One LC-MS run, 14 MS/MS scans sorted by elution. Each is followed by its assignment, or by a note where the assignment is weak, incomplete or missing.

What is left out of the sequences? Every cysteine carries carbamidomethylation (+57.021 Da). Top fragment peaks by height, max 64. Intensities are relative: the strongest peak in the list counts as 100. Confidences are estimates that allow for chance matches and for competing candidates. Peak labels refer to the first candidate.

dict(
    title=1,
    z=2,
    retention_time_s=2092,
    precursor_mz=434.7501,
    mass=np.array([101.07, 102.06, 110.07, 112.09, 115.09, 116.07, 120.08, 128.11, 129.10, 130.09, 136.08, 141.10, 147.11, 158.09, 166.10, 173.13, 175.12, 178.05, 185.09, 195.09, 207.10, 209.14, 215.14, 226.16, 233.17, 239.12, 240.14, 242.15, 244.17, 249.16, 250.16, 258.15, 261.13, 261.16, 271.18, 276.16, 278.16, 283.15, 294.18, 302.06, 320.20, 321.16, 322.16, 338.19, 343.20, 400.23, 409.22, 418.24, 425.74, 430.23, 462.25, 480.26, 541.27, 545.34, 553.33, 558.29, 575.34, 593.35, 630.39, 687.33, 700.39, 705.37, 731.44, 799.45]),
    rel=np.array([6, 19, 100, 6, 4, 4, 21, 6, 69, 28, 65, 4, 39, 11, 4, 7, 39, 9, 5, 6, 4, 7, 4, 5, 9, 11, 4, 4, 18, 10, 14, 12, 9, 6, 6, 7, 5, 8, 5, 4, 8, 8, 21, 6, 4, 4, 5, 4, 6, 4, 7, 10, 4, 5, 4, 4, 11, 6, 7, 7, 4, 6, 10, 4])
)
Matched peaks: 147.11 is y1 +K, 276.16 is y2 +E, 630.39 is y6, 731.44 is y7 +T, 239.12 is b2 +HT, 409.22 is b4 +GL, 480.26 is b5 +A, 593.35 is b6 +L, 129.10 is y1-H2O, 130.09 is y1-NH3, 258.15 is y2-H2O, 462.25 is b5-H2O, 575.34 is b6-H2O, 425.74 is precursor-H2O(2+), 242.15 is int(GLA), 343.20 is int(TGLA), 102.06 is imm. E, 110.07 is imm. H
Possible identities:
- HTGLALEK (confidence 0.99)

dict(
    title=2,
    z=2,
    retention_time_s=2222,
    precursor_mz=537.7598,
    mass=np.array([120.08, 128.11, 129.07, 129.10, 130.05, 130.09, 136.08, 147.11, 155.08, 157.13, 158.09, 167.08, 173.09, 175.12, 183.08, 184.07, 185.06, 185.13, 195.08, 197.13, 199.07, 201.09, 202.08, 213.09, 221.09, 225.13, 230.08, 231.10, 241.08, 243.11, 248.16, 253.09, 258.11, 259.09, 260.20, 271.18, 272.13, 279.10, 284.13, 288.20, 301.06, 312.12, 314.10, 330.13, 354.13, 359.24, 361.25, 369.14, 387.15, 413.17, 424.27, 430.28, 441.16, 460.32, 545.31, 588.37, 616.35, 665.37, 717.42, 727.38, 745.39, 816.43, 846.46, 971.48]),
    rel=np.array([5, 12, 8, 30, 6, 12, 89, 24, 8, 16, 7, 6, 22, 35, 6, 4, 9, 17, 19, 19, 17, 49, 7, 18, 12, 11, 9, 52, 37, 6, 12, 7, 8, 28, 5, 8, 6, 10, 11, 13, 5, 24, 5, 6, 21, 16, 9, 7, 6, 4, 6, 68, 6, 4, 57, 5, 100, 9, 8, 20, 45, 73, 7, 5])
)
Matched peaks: 175.12 is y1 +R, 288.20 is y2 +L, 359.24 is y3 +A, 430.28 is y4 +A, 545.31 is y5 +D, 616.35 is y6 +A, 745.39 is y7 +E, 816.43 is y8 +A, 259.09 is b2 +EE, 330.13 is b3 +A, 158.09 is y1-NH3, 271.18 is y2-NH3, 727.38 is y7-H2O, 241.08 is b2-H2O, 312.12 is b3-H2O, 441.16 is b4-H2O, 231.10 is a2, 157.13 is int(AL-CO), 173.09 is int(EA-CO), 183.08 is int(EA-H2O), 185.13 is int(AL), 201.09 is int(EA), 258.11 is int(ADA), 272.13 is int(AEA), 387.15 is int(AEAD)
Possible identities:
- EEAEADAALR (confidence 0.99)

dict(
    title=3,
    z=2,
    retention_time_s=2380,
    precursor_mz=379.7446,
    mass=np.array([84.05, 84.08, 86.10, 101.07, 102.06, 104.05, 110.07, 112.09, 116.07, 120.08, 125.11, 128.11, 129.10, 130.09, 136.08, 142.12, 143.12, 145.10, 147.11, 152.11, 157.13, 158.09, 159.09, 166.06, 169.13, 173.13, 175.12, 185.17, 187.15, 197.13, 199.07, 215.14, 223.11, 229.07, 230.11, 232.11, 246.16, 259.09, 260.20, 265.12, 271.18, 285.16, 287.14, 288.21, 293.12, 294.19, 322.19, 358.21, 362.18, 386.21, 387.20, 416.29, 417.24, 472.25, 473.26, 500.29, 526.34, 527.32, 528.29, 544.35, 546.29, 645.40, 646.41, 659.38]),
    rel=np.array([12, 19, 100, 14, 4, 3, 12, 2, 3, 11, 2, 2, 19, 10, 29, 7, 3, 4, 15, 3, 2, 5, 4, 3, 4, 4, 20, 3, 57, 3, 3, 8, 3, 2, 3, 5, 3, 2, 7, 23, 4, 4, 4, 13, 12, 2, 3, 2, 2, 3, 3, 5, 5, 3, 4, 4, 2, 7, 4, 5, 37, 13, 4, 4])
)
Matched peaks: 147.11 is y1 +K, 260.20 is y2 +L, 416.29 is y4 +GV, 544.35 is y5 +Q, 645.40 is y6 +T, 215.14 is b2 +LT, 129.10 is y1-H2O, 130.09 is y1-NH3, 527.32 is y5-NH3, 197.13 is b2-H2O, 187.15 is a2, 287.14 is int(TQG), 386.21 is int(TQGV), 84.05 is imm. Q-NH3, 84.08 is imm. K-NH3, 86.10 is imm. L/I, 101.07 is imm. Q
Possible identities:
- LTQGVLK (confidence 0.99)

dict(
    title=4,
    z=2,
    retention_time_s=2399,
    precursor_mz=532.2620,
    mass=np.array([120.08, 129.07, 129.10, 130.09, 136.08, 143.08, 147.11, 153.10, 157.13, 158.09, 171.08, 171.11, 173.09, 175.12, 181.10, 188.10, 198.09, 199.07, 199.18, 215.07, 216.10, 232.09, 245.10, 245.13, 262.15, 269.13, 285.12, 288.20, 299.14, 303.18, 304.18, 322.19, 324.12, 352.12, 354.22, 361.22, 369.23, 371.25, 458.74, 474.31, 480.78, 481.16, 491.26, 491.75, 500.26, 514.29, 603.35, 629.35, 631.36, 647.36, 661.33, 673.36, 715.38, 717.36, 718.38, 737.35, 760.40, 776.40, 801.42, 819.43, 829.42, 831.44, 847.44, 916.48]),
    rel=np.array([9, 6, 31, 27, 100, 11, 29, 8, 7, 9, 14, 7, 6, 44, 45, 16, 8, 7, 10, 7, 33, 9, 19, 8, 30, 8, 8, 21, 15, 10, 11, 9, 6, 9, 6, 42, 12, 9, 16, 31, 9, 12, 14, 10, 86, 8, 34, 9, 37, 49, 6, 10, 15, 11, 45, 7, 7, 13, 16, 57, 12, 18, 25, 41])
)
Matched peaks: 175.12 is y1 +R, 262.15 is y2 +S, 361.22 is y3 +V, 474.31 is y4 +I, 603.35 is y5 +E, 718.38 is y6 +D, 819.43 is y7 +T, 916.48 is y8 +P, 458.74 is y8(2+), 245.10 is b2 +M(ox)P, 158.09 is y1-NH3, 245.13 is y2-NH3, 801.42 is y7-H2O, 181.10 is b2-CH4SO, 500.26 is precursor-CH4SO(2+)
Possible identities:
- M(ox)PTDEIVSR (confidence 0.99)

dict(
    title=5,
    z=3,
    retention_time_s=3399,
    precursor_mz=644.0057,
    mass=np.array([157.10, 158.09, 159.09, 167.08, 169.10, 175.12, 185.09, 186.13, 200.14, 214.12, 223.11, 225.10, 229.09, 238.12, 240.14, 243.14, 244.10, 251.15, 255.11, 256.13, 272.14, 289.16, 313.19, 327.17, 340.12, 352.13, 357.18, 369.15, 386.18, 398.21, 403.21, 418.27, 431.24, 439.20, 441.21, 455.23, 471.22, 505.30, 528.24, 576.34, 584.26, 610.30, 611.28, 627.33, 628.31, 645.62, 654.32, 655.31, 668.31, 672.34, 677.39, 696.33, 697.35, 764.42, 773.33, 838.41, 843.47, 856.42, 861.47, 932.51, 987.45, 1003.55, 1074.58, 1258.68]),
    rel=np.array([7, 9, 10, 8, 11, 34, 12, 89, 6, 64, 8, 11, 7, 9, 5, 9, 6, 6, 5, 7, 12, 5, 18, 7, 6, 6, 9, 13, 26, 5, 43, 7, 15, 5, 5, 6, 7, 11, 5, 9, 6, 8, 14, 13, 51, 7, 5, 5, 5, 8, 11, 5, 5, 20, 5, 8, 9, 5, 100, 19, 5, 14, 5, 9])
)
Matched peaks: 418.27 is y4, 505.30 is y5 +S, 576.34 is y6 +A, 677.39 is y7 +T, 764.42 is y8 +S, 861.47 is y9 +P, 431.24 is y9(2+), 932.51 is y10 +A, 1003.55 is y11 +A, 1074.58 is y12 +A, 1258.68 is y14 +PS, 214.12 is b2 +NV, 313.19 is b3 +V, 672.34 is b8, 856.42 is b10 +PS, 843.47 is y9-H2O, 654.32 is b8-H2O, 655.31 is b8-NH3, 838.41 is b10-H2O, 186.13 is a2, 157.10 is int(SP-CO), 167.08 is int(SP-H2O), 169.10 is int(AP), 185.09 is int(SP), 238.12 is int(PSA-H2O), 240.14 is int(AAP), 256.13 is int(PSA), 327.17 is int(PSAA), 357.18 is int(APST), 398.21 is int(PSAAA)
Possible identities:
- NVVSAGGSPSAAAPSTASGTLK (confidence 0.99)

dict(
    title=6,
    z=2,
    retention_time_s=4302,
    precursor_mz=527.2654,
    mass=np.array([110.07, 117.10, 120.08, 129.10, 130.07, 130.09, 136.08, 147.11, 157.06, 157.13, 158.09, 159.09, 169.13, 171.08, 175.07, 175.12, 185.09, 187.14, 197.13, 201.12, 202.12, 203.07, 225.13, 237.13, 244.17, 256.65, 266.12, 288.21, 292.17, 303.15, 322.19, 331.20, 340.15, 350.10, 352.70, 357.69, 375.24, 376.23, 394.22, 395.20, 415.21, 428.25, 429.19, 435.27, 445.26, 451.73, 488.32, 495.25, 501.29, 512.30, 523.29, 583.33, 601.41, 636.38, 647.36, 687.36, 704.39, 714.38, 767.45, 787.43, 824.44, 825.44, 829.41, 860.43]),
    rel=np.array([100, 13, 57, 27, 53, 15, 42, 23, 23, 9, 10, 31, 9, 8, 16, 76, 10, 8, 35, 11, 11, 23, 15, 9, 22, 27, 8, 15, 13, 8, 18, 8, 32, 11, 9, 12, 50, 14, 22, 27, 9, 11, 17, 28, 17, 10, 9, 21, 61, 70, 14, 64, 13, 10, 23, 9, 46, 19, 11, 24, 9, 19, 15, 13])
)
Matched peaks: 175.12 is y1 +R, 288.21 is y2 +L, 375.24 is y3 +S, 512.30 is y4 +H, 256.65 is y4(2+), 583.33 is y5 +A, 292.17 is y5(2+), 714.38 is y6 +M, 357.69 is y6(2+), 829.41 is y7 +D, 415.21 is y7(2+), 225.13 is b2 +(pyro)-QL, 340.15 is b3 +D, 158.09 is y1-NH3, 197.13 is a2, 110.07 is imm. H
Possible identities:
- (pyro)-QLDMAHSLR (confidence 0.99)

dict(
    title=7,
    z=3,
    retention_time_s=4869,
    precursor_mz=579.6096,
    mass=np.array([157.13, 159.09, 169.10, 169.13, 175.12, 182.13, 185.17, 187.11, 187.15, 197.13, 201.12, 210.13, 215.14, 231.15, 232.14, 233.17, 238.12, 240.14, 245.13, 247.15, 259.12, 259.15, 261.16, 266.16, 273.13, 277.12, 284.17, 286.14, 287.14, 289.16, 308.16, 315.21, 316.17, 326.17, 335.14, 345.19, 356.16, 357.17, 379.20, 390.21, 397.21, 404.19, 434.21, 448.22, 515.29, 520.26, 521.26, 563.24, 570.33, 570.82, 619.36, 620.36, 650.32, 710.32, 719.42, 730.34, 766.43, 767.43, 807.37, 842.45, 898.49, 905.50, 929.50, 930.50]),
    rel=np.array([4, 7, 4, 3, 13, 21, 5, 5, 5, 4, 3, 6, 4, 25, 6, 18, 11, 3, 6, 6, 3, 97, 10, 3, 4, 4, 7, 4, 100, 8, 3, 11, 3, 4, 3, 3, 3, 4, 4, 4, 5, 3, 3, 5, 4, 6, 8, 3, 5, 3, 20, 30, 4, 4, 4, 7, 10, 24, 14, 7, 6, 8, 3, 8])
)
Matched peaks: 175.12 is y1 +R, 448.22 is y4 +GES, 710.32 is y6 +FD, 807.37 is y7 +P, 404.19 is y7(2+), 730.34 is b6, 245.13 is y2-NH3, 273.13 is y5-H2O(2+), 197.13 is b2-CH4SO
Possible identities:
- M(ox)LHAFNVTPFDGESR (confidence 0.90)

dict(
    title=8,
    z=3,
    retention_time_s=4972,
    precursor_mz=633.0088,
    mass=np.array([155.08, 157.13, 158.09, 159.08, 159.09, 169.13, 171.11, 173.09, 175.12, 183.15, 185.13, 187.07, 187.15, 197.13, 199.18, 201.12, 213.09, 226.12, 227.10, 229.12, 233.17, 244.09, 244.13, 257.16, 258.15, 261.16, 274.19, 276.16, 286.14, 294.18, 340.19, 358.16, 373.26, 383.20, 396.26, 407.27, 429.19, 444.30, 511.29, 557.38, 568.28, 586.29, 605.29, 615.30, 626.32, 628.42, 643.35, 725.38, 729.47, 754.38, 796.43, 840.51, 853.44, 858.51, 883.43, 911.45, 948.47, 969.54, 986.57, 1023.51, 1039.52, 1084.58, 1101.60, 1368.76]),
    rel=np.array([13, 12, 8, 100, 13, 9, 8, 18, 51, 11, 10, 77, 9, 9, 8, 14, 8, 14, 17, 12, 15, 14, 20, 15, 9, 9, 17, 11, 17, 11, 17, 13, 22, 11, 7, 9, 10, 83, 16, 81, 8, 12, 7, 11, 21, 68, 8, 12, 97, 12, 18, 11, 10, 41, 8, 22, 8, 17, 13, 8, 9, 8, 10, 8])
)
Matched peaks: 175.12 is y1 +R, 274.19 is y2 +V, 373.26 is y3 +V, 444.30 is y4 +A, 557.38 is y5 +I, 628.42 is y6 +A, 729.47 is y7 +T, 858.51 is y8 +E, 986.57 is y9 +Q, 1101.60 is y10 +D, 1368.76 is y13 +GPL, 187.07 is b2 +DA, 286.14 is b3 +V, 586.29 is b6 +DKG, 796.43 is b8 +PL, 911.45 is b9 +D, 1039.52 is b10 +Q, 158.09 is y1-NH3, 257.16 is y2-NH3, 840.51 is y8-H2O, 969.54 is y9-NH3, 1084.58 is y10-NH3, 568.28 is b6-H2O, 754.38 is b15-NH3(2+), 853.44 is b17-NH3(2+), 159.08 is a2, 258.15 is a3, 155.08 is int(GP), 157.13 is int(AI-CO), 171.11 is int(AV), 173.09 is int(TA), 185.13 is int(AI), 201.12 is int(LD-CO), 229.12 is int(LD), 244.09 is int(DQ), 244.13 is int(DK), 383.20 is int(GPLD), 396.26 is int(KGPL)
Possible identities:
- DAVDKGPLDQETAIAVVR (confidence 0.99)

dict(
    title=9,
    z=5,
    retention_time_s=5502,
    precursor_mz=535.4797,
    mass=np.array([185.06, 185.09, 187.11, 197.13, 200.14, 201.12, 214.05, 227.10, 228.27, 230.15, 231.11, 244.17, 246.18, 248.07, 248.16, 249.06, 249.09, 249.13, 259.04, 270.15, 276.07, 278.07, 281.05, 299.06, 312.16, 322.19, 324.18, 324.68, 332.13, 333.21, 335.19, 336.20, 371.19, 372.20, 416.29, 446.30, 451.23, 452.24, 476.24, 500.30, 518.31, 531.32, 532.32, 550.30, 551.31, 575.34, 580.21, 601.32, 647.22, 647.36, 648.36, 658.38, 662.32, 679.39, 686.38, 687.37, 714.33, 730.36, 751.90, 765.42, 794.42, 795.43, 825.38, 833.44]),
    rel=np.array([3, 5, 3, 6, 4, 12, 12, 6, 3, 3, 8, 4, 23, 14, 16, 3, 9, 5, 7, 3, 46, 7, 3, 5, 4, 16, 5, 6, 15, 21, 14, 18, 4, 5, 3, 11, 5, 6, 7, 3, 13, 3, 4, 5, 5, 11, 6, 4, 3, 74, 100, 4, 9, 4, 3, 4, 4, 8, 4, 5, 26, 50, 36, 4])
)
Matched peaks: 246.18 is y2 +VK, 333.21 is y3 +S, 446.30 is y4 +I, 575.34 is y5 +E, 687.37 is b12(2+), 686.38 is y6-H2O
Possible identities:
- ADKDKFQVNLDVQHFSPEEISVK (confidence 0.45)
- SDKDKFQVNLDVQHFAPEEISVK (confidence 0.10)
More than one peptide fits the precursor and some of the fragments.
Another precursor seems to contribute: DCFPVEFR, 2+, precursor 535.24. Ions: 276.07 is b2, 322.19 is y2, 451.23 is y3, 550.30 is y4, 647.36 is y5, 794.42 is y6

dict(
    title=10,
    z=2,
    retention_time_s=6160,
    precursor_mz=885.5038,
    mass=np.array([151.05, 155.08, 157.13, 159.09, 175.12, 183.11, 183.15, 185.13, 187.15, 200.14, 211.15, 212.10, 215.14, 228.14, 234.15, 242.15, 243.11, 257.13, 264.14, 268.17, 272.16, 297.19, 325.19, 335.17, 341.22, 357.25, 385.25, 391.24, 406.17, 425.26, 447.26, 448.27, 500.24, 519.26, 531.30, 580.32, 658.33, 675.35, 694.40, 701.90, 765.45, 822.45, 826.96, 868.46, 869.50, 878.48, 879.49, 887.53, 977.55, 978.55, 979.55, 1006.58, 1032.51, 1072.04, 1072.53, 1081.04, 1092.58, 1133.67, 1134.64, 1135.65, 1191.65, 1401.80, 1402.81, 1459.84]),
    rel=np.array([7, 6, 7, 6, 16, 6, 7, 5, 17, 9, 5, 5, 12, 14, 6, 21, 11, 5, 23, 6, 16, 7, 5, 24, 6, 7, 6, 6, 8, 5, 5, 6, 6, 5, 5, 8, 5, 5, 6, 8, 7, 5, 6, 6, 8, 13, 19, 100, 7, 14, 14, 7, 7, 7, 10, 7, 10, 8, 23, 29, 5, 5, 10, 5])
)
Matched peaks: 580.32 is y6, 878.48 is y10, 977.55 is y11 +V, 185.13 is b2 +AL, 242.15 is b3 +G, 694.40 is b9, 1006.58 is b13, 157.13 is a2
Possible identities:
- ALGAGPGIGVVGGALGGYGVK (confidence 0.90)

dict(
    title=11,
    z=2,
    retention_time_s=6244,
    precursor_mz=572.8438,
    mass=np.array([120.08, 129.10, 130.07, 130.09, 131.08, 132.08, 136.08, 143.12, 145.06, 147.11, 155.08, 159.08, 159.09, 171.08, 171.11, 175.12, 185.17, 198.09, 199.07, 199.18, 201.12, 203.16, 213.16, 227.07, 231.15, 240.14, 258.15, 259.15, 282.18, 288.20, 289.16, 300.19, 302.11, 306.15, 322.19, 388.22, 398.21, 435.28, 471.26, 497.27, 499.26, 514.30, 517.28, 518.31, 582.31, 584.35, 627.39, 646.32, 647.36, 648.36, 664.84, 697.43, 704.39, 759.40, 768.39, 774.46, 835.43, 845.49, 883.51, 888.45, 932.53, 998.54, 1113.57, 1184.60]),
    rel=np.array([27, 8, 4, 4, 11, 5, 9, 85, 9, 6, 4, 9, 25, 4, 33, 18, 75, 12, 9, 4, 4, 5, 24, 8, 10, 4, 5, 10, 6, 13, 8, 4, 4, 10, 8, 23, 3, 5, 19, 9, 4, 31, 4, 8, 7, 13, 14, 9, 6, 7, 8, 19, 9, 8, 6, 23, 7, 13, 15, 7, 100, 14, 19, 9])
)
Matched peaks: 175.12 is y1 +R, 288.20 is y2 +I, 514.30 is y4 +PE, 627.39 is y5 +L, 774.46 is y6 +F, 845.49 is y7 +A, 932.53 is y8 +S, 213.16 is b2 +VI, 300.19 is b3 +S, 497.27 is y4-NH3, 282.18 is b3-H2O, 185.17 is a2, 306.15 is int(SAF), 120.08 is imm. F
Possible identities:
- VISAFLPEIR (confidence 0.99)

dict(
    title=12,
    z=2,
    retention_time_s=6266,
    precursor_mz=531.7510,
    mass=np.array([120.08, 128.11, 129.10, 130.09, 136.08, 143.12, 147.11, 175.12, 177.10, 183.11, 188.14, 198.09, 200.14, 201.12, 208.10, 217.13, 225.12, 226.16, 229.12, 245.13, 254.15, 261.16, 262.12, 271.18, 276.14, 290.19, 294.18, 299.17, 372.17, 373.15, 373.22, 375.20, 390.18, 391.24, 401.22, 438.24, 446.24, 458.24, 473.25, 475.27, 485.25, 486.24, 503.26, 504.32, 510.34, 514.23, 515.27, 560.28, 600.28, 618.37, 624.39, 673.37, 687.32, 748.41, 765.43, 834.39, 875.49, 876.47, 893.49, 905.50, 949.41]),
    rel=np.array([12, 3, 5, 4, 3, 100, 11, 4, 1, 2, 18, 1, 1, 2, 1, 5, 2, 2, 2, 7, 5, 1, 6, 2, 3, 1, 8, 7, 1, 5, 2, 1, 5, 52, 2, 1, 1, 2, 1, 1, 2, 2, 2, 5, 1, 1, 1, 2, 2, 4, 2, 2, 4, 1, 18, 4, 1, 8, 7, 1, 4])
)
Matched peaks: 175.12 is y1 +R, 600.28 is y4 +YFD, 687.32 is y5 +S, 834.39 is y6 +F, 949.41 is y7 +D, 229.12 is b2 +ID, 201.12 is a2, 120.08 is imm. F, 136.08 is imm. Y
Possible identities:
- IDFSYFDR (confidence 0.90)

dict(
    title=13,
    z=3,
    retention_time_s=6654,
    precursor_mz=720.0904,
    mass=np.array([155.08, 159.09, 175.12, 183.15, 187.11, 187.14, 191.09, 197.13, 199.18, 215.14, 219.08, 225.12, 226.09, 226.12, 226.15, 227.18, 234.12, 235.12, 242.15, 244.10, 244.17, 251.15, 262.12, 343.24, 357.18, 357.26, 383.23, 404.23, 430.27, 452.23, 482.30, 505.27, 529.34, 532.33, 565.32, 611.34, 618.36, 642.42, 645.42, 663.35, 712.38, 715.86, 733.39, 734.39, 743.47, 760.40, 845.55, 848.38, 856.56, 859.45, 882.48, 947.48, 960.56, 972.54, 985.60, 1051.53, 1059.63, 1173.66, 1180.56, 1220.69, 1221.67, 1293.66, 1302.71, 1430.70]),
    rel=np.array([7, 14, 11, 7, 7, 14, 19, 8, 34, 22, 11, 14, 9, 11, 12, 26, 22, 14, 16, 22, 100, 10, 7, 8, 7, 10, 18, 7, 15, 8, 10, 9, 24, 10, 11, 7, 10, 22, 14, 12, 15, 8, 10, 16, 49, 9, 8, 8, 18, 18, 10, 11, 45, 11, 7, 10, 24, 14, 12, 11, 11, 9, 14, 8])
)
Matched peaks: 244.17 is y2 +PK, 343.24 is y3 +V, 430.27 is y4 +S, 529.34 is y5 +V, 642.42 is y6 +I, 743.47 is y7 +T, 856.56 is y8 +L, 985.60 is y9 +E, 227.18 is b2 +LL, 532.33 is b5 +APH, 645.42 is b6 +I, 960.56 is b9 +TVD, 1059.63 is b10 +V, 1173.66 is b11 +N, 1302.71 is b12 +E, 226.15 is y2-H2O, 199.18 is a2, 187.11 is int(VS), 187.14 is int(IT-CO), 197.13 is int(VP), 215.14 is int(IT), 226.09 is int(NE-H2O), 235.12 is int(PH), 244.10 is int(NE), 251.15 is int(HI), 383.23 is int(VSVP), 663.35 is int(PHITVD)
Possible identities:
- LLAPHITVDVNELTIVSVPK (confidence 0.99)
Another precursor seems to contribute: NFELNIHLEGNFDLTGATR, 3+, precursor 721.03. Ions: 175.12 is y1, 262.12 is b2, 404.23 is y4, 505.27 is y5, 733.39 is y7, 1051.53 is y10, 1293.66 is y12

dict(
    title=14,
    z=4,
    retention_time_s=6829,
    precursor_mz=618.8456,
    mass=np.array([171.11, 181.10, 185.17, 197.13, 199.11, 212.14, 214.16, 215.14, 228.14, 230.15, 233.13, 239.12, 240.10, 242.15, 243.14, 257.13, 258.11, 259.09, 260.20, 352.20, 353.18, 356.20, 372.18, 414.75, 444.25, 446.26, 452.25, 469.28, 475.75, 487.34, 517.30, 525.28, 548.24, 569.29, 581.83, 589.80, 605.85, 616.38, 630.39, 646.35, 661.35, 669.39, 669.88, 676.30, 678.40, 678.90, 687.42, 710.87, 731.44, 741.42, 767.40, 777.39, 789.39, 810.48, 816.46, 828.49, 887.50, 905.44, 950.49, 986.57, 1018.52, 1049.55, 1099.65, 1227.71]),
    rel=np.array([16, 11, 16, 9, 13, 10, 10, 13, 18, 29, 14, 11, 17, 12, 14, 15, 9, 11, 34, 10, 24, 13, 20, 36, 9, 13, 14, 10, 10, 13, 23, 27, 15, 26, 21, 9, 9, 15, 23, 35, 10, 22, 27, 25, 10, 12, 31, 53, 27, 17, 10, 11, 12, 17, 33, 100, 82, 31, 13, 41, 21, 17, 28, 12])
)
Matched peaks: 487.34 is y4, 616.38 is y5 +E, 687.42 is y6 +A, 816.46 is y7 +E, 887.50 is y8 +A, 444.25 is y8(2+), 986.57 is y9 +V, 1099.65 is y10 +L, 1227.71 is y11 +Q, 678.40 is y12(2+) +Q, 230.15 is b2 +TK, 777.39 is b7, 905.44 is b8 +Q, 1018.52 is b9 +L, 669.39 is y12-H2O(2+), 669.88 is y12-NH3(2+), 212.14 is b2-H2O, 356.20 is int(VQQ), 548.24 is int(PYTGE), 676.30 is int(PYTGEQ), 678.90 is y12(2+) iso1
Possible identities:
- TKPYTGEQLVQQLVAEAEALRK (confidence 0.99)

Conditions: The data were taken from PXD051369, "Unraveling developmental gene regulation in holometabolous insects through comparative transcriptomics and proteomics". This sample is of Bombyx mori origin. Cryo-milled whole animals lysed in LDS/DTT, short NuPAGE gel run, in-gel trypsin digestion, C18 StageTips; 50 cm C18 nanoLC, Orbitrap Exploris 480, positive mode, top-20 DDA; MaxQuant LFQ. The sample: material: whole animal; time: egg, freshly laid (white); stage: egg. The protein sample was treated with trypsin for digestion. Instrument: Orbitrap Exploris 480 (fragmentation by HCD).